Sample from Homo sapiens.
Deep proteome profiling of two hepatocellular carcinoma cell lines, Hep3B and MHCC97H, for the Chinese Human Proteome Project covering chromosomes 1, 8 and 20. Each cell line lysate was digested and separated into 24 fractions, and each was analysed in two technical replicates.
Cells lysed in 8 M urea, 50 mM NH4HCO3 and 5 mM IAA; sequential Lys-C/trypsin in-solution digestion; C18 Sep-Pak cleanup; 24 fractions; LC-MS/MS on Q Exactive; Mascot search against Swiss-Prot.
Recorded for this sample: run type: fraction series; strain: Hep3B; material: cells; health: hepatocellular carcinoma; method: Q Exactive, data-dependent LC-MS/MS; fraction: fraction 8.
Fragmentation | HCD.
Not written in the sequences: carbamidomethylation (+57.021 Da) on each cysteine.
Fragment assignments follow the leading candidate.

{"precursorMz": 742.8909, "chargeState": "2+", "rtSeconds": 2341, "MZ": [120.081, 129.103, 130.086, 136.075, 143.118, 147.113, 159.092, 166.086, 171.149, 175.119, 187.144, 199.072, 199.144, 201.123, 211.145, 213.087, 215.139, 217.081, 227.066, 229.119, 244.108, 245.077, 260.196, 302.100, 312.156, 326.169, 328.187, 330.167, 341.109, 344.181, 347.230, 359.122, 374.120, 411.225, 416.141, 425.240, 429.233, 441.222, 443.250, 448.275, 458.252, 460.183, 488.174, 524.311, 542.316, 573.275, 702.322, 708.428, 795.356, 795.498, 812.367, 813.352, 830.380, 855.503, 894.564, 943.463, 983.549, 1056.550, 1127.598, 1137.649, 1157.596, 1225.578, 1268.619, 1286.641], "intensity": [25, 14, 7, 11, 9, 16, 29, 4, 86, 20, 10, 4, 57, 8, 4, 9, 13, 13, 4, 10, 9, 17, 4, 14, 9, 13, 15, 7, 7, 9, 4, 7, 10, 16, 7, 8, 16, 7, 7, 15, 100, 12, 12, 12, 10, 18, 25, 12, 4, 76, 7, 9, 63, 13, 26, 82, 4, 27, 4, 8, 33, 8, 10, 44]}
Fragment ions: imm. W 159.09; a2 171.15; y1 175.12; int. TL-CO 187.14; b2 199.14; int. VE-CO 201.12; int. DP 213.09; int. TL 215.14; int. ED-CO 217.08; int. ED-H2O 227.07; int. VE 229.12; int. ED 245.08; int. VET-H2O 312.16; int. ETL-H2O 326.17; b3 328.19; int. VET 330.17; int. ETL 344.18; b4-H2O 411.23; b4 429.23; y3-NH3 441.22; int. VETL 443.25; y3 458.25; b5-H2O 524.31; b5 542.32; y4 573.28; y5 702.32; y6-H2O 812.37; y6-NH3 813.35; y6 830.38; y7 943.46; y8 1056.55; y9 1157.60; y10-H2O 1268.62; y10 1286.64
Possible peptides:
1) VVETLLQEDPWR 0.99
Theoretical neutral mass: 1483.7671 Da | Mass error: +0.1 ppm | Bonds covered: 9 of 11 | Order not shown by the fragments: P10-W11